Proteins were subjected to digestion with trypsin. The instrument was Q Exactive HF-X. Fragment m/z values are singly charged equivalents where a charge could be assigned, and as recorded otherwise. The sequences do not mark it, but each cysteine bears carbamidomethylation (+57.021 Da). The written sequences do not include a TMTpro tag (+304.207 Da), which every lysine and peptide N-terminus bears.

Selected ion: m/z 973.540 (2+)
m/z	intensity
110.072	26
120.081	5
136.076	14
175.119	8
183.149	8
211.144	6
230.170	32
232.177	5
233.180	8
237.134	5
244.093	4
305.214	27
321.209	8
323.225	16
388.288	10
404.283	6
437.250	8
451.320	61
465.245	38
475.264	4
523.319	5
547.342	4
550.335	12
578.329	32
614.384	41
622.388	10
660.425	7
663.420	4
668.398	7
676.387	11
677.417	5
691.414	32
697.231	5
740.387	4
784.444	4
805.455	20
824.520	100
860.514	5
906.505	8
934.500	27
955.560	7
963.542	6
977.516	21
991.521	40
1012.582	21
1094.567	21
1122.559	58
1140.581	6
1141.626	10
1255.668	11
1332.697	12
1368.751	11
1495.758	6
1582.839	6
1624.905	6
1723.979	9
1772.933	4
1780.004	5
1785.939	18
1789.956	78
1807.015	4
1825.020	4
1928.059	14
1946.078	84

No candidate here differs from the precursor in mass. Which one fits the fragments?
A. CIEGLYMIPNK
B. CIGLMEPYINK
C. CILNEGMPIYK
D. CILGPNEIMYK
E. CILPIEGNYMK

Answer C: CILNEGMPIYK. Matching the b and y ions to the spectrum gives 5 for A, 5 for B, 17 for C, 9 for D and 7 for E.

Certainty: 0.99
Fragment matches: 136.076 imm Y, 183.149 internal-PI-CO, 211.144 internal-PI, 244.093 internal-NE, 305.214 tag ion, 437.250 a1, 451.320 y1, 465.245 b1, 550.335 a2, 578.329 b2, 614.384 y2, 663.420 a3, 691.414 b3, 805.455 b4, 824.520 y4, 906.505 a5, 934.500 b5, 955.560 y5, 991.521 b6, 1012.582 y6, 1094.567 a7, 1122.559 b7, 1141.626 y7, 1255.668 y8, 1332.697 b9, 1368.751 y9, 1495.758 b10, 1946.078 precursor